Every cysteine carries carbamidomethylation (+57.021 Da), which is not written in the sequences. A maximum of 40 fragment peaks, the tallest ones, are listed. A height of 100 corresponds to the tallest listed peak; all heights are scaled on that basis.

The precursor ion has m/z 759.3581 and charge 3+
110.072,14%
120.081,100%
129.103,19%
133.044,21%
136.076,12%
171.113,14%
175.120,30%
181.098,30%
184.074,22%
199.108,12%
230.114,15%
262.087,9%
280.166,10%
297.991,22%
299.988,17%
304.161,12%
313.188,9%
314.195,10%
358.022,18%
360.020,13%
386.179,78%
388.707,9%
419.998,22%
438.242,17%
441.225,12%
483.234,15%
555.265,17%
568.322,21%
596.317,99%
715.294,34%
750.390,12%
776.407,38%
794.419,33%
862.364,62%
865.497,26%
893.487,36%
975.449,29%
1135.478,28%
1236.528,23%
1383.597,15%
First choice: RNDPLPTVFTCLFCNHER
P(correct): 0.99
Close rivals: nothing close
Modifications: only the fixed ones; Calculated monoisotopic mass: 2275.0626 Da; Cleavages seen: 14 of 17; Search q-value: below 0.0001; From protein: Transcription elongation factor 1 homolog (NCU01447, Q1K4R2); Residues: 16-33; Neutral mass: 2275.052 Da; Residues the ladder does not order: R1-D3, P6-T7
Interpreted peaks:
110.072,14% [imm. H]
120.081,100% [imm. F]
129.103,19% [?]
133.044,21% [imm. C(cam)]
136.076,12% [?]
171.113,14% [int. PT-CO]
175.120,30% [y1]
181.098,30% [int. PT-H2O]
184.074,22% [?]
199.108,12% [int. PT]
230.114,15% [?]
262.087,9% [int. TC]
280.166,10% [?]
297.991,22% [?]
299.988,17% [?]
304.161,12% [y2]
313.188,9% [?]
314.195,10% [?]
358.022,18% [?]
360.020,13% [?]
386.179,78% [b3]
388.707,9% [b7-H2O²⁺]
419.998,22% [?]
438.242,17% [b8-H2O²⁺]
441.225,12% [y3]
483.234,15% [b4]
555.265,17% [y4]
568.322,21% [a5]
596.317,99% [b5]
715.294,34% [y5]
750.390,12% [?]
776.407,38% [b7-H2O]
794.419,33% [b7]
862.364,62% [y6]
865.497,26% [a8]
893.487,36% [b8]
975.449,29% [y7]
1135.478,28% [y8]
1236.528,23% [y9]
1383.597,15% [y10]

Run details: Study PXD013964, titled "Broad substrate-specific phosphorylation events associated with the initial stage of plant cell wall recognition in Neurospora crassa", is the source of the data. Sample source (organism): Neurospora crassa. Proteolysis: trypsin. Note that the instrument was Q Exactive.